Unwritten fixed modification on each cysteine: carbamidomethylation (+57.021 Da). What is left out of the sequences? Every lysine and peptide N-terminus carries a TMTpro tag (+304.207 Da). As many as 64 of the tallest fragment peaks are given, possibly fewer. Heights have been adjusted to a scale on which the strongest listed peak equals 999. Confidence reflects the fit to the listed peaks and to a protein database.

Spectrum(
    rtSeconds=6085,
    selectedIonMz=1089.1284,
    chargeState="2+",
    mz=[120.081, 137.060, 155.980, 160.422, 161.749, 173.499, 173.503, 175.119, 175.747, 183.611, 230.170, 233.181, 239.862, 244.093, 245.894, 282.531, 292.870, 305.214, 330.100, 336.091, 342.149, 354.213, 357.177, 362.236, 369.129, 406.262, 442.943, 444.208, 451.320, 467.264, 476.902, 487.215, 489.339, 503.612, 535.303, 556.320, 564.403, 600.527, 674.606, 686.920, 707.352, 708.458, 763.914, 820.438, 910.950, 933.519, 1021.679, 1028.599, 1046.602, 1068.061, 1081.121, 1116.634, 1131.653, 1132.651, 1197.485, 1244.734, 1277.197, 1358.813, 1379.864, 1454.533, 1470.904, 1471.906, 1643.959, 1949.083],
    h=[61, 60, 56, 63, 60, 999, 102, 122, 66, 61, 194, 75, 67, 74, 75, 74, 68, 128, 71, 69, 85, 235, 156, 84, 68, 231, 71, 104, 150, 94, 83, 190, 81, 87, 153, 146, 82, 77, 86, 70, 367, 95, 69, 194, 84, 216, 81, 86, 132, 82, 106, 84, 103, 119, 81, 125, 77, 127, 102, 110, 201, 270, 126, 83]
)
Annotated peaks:
ion	m/z
y1+ +R	175.119
y5+	556.320
y10+	1131.653
y11+ +L	1244.734
y13+ +LL	1470.904
b1+ +T	406.262
b2+ +E	535.303
b4+ +GD	707.352
b5+ +L	820.438
b6+ +L	933.519
b7+ +L	1046.602
y3-NH3+	354.213
b7-H2O+	1028.599
whole tag	305.214
y10+ M+1	1132.651
y13+ M+1	1471.906
Peptide call: TEGDLLLSVLLYGQPVR
Estimated confidence: confident, 99%
Not ruled out: n/a
PTMs: only the fixed ones
Molecular formula: C93[13C]7H166N22[15N]2O29
Precursor mass error: -0.3 ppm
Explained intensity: 35%
Source protein: Tripartite motif-containing protein 3 (Trim3, O70277)
Protein positions: 394-410
Taxon: Rattus norvegicus
Residues whose order the peaks leave open: G3-D4, S8-Y12, G13-V16

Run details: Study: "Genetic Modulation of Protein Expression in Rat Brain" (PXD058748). The sample comes from Rattus norvegicus. Recorded for this sample: material: whole brain. Proteins were proteolysed with trypsin. These are HCD spectra acquired on Orbitrap Fusion.